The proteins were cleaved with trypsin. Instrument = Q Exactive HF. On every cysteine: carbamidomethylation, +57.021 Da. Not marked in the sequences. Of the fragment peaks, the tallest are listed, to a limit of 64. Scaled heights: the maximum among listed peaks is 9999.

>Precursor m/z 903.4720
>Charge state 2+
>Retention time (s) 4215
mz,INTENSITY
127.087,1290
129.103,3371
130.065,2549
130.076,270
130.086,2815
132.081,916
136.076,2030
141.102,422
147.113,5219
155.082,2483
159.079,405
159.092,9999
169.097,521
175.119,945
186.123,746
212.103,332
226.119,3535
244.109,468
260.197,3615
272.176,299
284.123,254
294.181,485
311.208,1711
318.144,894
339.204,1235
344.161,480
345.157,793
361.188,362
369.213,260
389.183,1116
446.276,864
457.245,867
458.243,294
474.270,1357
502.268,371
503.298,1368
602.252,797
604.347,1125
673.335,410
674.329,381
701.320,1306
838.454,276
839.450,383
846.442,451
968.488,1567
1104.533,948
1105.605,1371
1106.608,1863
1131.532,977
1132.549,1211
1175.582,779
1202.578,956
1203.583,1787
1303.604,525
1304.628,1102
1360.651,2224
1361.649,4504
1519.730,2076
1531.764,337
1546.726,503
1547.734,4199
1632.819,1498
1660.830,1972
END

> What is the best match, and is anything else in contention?
DSNERVPGIYATGWIK - 90%

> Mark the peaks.
147.113: y1 | 260.197: y2 | 446.276: y3 | 503.298: y4 | 604.347: y5 | 838.454: y7 | 1105.605: y10 | 602.252: b5 | 701.320: b6 | 968.488: b9 | 1131.532: b10 | 1202.578: b11 | 1360.651: b13 | 1546.726: b14 | 129.103: y1-H2O | 130.086: y1-NH3 | 127.087: PG-CO internal | 155.082: PG internal | 244.109: GW internal | 345.157: TGW internal | 458.243: TGWI internal | 502.268: PGIYA internal | 136.076: Y immonium | 159.092: W immonium | 1106.608: y10 isotope

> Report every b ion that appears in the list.
b5, b6, b9, b10, b11, b13 and b14.

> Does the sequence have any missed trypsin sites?
The missed-cleavage count is 1, with no cut after R5.

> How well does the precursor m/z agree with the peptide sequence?
From the calculated m/z, 903.4627, an error of +10.3 ppm follows.